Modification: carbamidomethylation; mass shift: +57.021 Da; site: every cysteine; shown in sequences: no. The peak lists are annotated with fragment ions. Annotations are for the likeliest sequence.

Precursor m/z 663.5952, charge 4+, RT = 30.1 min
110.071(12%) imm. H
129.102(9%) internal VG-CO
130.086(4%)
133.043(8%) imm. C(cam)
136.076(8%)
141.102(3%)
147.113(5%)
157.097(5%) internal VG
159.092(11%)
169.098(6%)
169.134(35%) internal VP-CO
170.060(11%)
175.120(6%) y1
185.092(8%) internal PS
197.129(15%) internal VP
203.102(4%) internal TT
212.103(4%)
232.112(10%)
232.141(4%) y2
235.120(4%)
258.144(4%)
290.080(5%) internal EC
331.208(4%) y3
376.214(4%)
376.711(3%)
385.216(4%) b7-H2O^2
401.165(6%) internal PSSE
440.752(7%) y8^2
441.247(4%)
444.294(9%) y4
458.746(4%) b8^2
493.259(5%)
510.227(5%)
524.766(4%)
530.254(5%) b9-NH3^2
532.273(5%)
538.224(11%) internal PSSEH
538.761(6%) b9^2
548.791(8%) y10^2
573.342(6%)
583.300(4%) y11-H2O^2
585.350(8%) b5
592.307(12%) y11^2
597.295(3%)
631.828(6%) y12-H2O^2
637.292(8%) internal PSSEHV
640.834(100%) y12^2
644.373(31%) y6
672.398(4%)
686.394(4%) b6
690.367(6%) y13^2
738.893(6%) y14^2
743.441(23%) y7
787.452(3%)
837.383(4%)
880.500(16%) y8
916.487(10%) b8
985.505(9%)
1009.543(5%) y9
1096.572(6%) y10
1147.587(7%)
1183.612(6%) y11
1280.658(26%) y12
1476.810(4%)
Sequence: RKSVNTTECVPVPSSEHVAEIVGR (firm)
Mods: only the fixed ones
Calculated monoisotopic mass: 2650.3497 Da
Mass error: +0.8 ppm
Intensity explained: 76%
Bond coverage: 17 of 23

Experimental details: Sample conditions: run type: standard. The data were collected using HCD fragmentation. Source: synthetic peptides.